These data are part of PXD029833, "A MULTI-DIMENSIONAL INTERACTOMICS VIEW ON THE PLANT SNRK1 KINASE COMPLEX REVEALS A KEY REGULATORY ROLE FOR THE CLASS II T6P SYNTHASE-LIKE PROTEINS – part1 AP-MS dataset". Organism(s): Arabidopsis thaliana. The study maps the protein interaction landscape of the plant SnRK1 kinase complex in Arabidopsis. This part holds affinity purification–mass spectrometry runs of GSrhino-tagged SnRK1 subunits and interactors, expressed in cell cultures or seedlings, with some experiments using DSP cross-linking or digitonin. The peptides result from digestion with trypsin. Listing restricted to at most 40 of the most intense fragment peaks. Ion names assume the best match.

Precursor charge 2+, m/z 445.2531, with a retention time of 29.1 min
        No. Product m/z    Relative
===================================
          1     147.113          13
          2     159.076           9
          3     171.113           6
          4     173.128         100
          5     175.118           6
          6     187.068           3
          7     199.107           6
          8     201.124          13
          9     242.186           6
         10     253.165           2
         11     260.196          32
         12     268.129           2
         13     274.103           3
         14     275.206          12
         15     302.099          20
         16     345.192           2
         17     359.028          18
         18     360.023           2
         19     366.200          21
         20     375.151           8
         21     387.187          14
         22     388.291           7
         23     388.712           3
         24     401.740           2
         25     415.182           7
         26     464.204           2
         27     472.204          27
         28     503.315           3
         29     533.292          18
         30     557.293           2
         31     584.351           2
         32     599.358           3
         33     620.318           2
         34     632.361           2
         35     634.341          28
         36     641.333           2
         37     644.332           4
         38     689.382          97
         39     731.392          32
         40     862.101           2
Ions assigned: y(1) (147.113); y(2) (275.206); y(3) (388.291); y(4) (503.315); y(5) (632.361); y(6) (689.382); y(6)(2+) (345.192); y(7)(2+) (401.740); b(2) (201.124); b(4) (387.187); a(2) (173.128); int. IG (171.113); int. IK (242.186); int. GED (302.099); int. IGED (415.182)
Best candidate: SIGEDIKK
Assignment confidence: 99%
Error: +0.0 ppm; Share of listed intensity explained: 56%; Residues whose order the peaks leave open: none